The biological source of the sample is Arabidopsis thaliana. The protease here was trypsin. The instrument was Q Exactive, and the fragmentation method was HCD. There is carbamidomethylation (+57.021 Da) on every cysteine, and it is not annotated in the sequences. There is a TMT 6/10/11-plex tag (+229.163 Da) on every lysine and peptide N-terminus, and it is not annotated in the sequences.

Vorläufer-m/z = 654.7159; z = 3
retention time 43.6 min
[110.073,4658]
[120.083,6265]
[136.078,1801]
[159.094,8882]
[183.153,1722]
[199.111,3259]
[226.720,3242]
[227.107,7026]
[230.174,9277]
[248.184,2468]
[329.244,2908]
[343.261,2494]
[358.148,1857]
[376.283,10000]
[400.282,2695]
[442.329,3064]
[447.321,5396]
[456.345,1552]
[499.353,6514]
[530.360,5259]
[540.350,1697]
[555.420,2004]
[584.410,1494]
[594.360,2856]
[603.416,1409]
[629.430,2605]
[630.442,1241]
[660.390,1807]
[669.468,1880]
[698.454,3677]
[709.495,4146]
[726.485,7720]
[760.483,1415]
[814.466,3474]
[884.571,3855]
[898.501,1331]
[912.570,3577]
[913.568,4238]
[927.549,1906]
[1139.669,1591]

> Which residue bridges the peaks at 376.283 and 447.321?
The gap equals 71.038 and corresponds to alanine (A), which has a residue mass of 71.037.

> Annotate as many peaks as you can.
376.283 = y1 +K, 447.321 = y2 +A, 594.360 = y3 +M[Oxidation], 329.244 = b1 +V, 442.329 = b2 +L, 555.420 = b3 +L, 669.468 = b5 +GG, 726.485 = b6 +G, 912.570 = b7 +W, 530.360 = y3-CH4SO, 629.430 = y4-CH4SO, 760.483 = y5-CH4SO, 884.571 = a7, 358.148 = internal PEM, 159.094 = immonium W, 230.174 = whole tag, 630.442 = y4-CH4SO 13C

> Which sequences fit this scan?
VLLGGGWPEMVM[Oxidation]AK (0.90) / VLLGGGWPEM[Oxidation]VMAK (0.05)
Localization is not certain.

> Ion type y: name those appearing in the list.
y1, y2 and y3.

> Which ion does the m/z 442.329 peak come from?
m/z 442.329 = b2; the first 2 residues (VL), charge 1+.